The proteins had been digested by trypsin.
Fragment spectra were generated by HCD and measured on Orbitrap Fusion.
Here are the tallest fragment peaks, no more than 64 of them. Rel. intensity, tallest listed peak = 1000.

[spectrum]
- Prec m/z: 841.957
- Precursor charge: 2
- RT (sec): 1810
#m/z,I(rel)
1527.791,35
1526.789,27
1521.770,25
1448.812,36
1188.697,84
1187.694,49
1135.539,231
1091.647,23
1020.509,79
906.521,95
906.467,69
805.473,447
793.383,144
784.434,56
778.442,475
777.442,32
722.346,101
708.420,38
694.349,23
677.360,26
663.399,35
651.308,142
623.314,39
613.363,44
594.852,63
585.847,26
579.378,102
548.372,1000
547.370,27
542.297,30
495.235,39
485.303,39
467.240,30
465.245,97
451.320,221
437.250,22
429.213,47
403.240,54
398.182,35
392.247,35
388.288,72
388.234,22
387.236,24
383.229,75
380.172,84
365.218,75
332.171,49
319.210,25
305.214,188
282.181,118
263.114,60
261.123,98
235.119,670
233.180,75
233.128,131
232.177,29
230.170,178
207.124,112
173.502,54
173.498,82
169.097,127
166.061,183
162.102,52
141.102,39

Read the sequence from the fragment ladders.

Precursor record: m/z 841.957 | charge 2+ | neutral mass 1681.899 Da.

Beginning at water plus a proton (19.018), read the y ions from the C-terminus:
y1 451.320: +432.302 = K(+304.21)
y2 548.372: +97.052 = P
y3 663.399: +115.027 = D
y4 777.442: +114.043 = N
Delta (MH+ - last y): 905.46 = a stretch of undetermined residues

Series: b; read from: N-terminus; start: a proton (1.007):
b1 465.245: +464.238 = C(+57.02) with the terminal +304.21
b? 651.308: +186.063 = maybe W, or A + D, or E + G; order not shown
b? 722.346: +71.038 = A
b? 793.383: +71.037 = A
b? 906.467: +113.084 = L/I
b? 1020.509: +114.042 = N
b? 1135.539: +115.030 = D
Spacing between the final b ion and MH+ minus water: 529.36 = maybe K(+304.21) + P; order not shown

So far the sequence reads (tmtpro)-C(cam)<186.063>AALNDPK(tmtpro), with masses in place of the unread parts. Read L as L or I.

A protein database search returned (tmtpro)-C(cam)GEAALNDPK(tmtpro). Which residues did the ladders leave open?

The gap of 186.063 is GE, calculated 186.064.
Calculated mass 1681.895 Da; observed 1681.899 Da.

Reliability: 99%
Fragment annotation: tag ion 305.214, a1 437.250, y1 451.320, b1 465.245, y2 548.372, a3 623.314, b3 651.308, y3 663.399, a4 694.349, b4 722.346, y4 777.442, b5 793.383, b6 906.467, b7 1020.509, b8 1135.539